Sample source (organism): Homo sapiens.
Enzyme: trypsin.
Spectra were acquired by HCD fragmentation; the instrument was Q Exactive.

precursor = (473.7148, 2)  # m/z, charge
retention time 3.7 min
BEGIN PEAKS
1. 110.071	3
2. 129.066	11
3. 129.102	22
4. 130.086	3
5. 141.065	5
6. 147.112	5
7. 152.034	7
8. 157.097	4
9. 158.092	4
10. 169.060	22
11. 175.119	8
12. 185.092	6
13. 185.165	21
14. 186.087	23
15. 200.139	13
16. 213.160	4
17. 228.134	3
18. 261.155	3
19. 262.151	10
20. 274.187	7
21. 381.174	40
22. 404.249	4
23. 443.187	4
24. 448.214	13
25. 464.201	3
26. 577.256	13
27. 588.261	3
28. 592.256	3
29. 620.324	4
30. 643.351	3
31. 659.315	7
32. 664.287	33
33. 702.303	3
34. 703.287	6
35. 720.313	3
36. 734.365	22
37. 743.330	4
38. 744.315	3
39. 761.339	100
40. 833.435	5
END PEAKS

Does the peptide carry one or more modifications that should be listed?
Modifications to report: none.

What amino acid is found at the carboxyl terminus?
Residue: arginine (R).

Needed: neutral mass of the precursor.
945.415 Da, the result of (m/z minus 1.00728) times 2.

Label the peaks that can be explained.
y7 = 761.339, y7(2+) = 381.174, y6 = 664.287, b2 = 186.087, b2-17 = 169.060, y5 = 577.256, y4 = 448.214, y2 = 262.151, y1 = 175.119, PS internal = 185.092, PS-28 internal = 157.097, a2 = 158.092, y7-18 = 743.330, y7-17 = 744.315

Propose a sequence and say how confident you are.
GQPSEGESR
How sure: high, 99%